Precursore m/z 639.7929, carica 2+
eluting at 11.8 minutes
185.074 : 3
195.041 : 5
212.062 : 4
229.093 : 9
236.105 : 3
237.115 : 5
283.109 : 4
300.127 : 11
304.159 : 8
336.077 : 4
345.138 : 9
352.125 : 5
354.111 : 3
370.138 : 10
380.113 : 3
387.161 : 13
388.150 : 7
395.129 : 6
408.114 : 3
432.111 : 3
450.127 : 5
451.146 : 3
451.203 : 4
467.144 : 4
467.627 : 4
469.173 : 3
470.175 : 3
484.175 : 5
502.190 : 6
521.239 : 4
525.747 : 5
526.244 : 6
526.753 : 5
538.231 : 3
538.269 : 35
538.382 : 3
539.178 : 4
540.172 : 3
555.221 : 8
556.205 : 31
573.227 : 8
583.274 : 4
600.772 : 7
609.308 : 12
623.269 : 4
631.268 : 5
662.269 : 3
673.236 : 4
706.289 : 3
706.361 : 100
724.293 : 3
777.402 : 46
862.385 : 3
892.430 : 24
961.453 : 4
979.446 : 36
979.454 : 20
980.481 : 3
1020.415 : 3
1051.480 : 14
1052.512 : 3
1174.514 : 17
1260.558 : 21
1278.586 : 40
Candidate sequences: {"NNASDAPAPHER": 0.99}
Molecular formula: C51H79N19O20 | Calculated monoisotopic mass: 1277.5749 Da | Precursor mass error: -2.8 ppm | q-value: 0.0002 | From protein: UvrABC system protein A (uvrA, A0A0H3CB72) | Measured neutral mass: 1277.571 Da | Residues the ladder does not order: P9-H10, E11-R12
Fragment assignments: b2 229.093, b3-NH3 283.109, b3 300.127, y2 304.159, int. ASDA 345.138, b4-NH3 370.138, b4 387.161, b5-H2O 484.175, b5 502.190, y4-NH3 521.239, y10^2+ 525.747, y10^2+ iso1 526.244, y4 538.269, b6-H2O 555.221, b6-NH3 556.205, b6 573.227, y5 609.308, y6 706.361, b8-NH3 724.293, y7 777.402, y8 892.430, y9-H2O 961.453, y9 979.454, prec 1278.586

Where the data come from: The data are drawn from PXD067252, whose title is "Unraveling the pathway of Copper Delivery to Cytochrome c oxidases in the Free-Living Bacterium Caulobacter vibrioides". The sample comes from Caulobacter vibrioides NA1000. The sample: strain: NA1000; material: whole cells. Cleavage enzyme: trypsin. Source instrument: timsTOF Pro.